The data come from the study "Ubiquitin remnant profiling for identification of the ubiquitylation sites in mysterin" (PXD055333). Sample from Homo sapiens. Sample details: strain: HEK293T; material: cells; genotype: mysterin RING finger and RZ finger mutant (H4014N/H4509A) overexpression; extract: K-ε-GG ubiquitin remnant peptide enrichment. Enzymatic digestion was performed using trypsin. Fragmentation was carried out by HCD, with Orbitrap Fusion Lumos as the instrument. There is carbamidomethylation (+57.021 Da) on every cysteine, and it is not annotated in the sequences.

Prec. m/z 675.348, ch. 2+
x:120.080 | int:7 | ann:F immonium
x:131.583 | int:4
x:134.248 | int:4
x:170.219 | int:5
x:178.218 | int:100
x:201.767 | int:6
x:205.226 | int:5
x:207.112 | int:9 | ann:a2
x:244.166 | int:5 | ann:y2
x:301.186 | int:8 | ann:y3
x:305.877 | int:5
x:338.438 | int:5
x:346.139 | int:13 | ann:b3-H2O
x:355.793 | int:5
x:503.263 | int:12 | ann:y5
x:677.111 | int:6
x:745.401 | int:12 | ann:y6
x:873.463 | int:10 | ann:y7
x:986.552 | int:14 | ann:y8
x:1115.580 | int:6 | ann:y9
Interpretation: FSELQK[GG]AMGPK (confident, 99%)
PTMs: a diglycine remnant of ubiquitin on K6
Elemental formula: C59H96N16O18S
Share of listed intensity explained: 40%
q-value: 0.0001
Protein match: Serine/threonine-protein phosphatase 2A 65 kDa regulatory subunit A beta isoform (PPP2R1B, P30154)
Protein positions: 279-289
Protein's organism: Homo sapiens
Neutral mass: 1348.681 Da
Order taken from the database: F1-S2, A7-M8, P10-K11